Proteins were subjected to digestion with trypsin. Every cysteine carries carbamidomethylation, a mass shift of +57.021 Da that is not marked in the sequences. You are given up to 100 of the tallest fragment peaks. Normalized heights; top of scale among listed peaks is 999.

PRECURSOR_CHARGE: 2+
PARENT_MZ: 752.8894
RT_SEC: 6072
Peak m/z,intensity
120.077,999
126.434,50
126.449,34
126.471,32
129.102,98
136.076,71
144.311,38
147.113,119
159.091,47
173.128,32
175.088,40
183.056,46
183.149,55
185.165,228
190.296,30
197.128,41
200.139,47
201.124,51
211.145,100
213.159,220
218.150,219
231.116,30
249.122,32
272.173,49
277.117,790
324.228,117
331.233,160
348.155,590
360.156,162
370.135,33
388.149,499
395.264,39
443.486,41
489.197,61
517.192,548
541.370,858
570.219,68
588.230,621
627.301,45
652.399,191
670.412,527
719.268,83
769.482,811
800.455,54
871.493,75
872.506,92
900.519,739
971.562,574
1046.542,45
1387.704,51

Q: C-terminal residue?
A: Lysine, i.e. K.

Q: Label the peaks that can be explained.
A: 147.11 is y1, 218.15 is y2, 331.23 is y3, 541.37 is y5, 670.41 is y6, 769.48 is y7, 900.52 is y8, 971.56 is y9, 129.10 is y1-H2O, 200.14 is y2-H2O, 201.12 is y2-NH3, 652.40 is y6-H2O, 388.15 is b3-NH3, 517.19 is b4-NH3, 588.23 is b5-NH3, 719.27 is b6-NH3, 183.15 is PL-CO internal, 211.15 is PL internal, 231.12 is MV internal, 249.12 is EF-CO internal, 277.12 is EF internal, 324.23 is PLL internal, 348.16 is FEA internal, 360.16 is MVE internal, 395.26 is PLLA internal

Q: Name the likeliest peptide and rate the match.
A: {"QEFEAMVEPLLAK": 0.99}

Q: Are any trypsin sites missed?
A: No missed sites.